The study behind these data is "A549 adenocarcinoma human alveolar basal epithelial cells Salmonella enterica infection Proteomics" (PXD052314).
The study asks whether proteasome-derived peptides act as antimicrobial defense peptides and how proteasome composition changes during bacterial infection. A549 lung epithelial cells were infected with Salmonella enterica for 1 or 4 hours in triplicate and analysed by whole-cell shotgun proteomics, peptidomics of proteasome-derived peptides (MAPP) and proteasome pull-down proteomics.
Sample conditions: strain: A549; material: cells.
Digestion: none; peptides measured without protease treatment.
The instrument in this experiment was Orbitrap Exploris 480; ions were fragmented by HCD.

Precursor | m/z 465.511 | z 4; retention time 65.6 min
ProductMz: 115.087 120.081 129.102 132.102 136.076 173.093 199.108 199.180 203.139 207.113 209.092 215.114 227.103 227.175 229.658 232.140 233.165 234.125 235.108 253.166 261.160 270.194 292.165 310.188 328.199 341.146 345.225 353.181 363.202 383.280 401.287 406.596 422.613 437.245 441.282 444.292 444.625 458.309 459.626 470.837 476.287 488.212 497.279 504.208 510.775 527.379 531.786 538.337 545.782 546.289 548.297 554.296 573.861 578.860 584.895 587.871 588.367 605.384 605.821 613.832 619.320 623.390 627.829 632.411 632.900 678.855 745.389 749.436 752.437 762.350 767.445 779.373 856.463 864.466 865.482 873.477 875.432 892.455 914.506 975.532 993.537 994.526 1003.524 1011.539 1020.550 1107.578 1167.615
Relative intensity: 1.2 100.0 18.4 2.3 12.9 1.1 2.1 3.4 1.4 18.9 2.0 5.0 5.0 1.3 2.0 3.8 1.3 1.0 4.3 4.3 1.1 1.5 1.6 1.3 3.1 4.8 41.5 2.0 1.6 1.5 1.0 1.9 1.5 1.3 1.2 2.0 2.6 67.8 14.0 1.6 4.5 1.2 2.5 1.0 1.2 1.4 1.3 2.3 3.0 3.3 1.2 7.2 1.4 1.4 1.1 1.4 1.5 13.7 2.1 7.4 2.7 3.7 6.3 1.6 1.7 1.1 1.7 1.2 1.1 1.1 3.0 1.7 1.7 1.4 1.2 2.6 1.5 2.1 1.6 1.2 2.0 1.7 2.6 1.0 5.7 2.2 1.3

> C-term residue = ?
Residue: glycine (G).

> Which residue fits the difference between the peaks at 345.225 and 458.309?
gap=113.084; residue=leucine or isoleucine (L/I); residue mass=113.084

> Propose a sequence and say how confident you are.
1. AYKIKYPENFFLLRG, probability 99%

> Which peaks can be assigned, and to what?
* 232.140 = y2
* 345.225 = y3
* 458.309 = y4
* 229.658 = y4^2
* 235.108 = b2
* 363.202 = b3
* 476.287 = b4
* 767.445 = b6
* 993.537 = b8
* 497.279 = b8^2
* 1107.578 = b9
* 554.296 = b9^2
* 627.829 = b10^2
* 215.114 = y2-NH3
* 328.199 = y3-NH3
* 441.282 = y4-NH3
* 749.436 = b6-H2O
* 975.532 = b8-H2O
* 545.782 = b9-NH3^2
* 619.320 = b10-NH3^2
* 207.113 = a2
* 199.108 = PE-CO internal
* 199.180 = LL-CO internal
* 209.092 = PE-H2O internal
* 227.103 = PE internal
* 227.175 = LL internal
* 233.165 = FL-CO internal
* 261.160 = FL internal
* 270.194 = LR internal
* 292.165 = YK internal
* 341.146 = PEN internal
* 488.212 = PENF internal
* 504.208 = YPEN internal
* 120.081 = imm(F)
* 136.076 = imm(Y)
* 546.289 = b9-NH3^2+i

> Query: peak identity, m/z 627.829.
m/z 627.829 is b10^2: the first 10 residues (AYKIKYPENF), charge 2+.

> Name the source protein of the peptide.
Serine/threonine-protein phosphatase PP1-alpha catalytic subunit (PPP1CA, P62136, Homo sapiens), residues 109 to 123; number of other genes with the same peptide: 2.

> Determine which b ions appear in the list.
b2, b3, b4, b6, b8, b9 and b10.

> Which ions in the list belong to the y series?
y2, y3 and y4.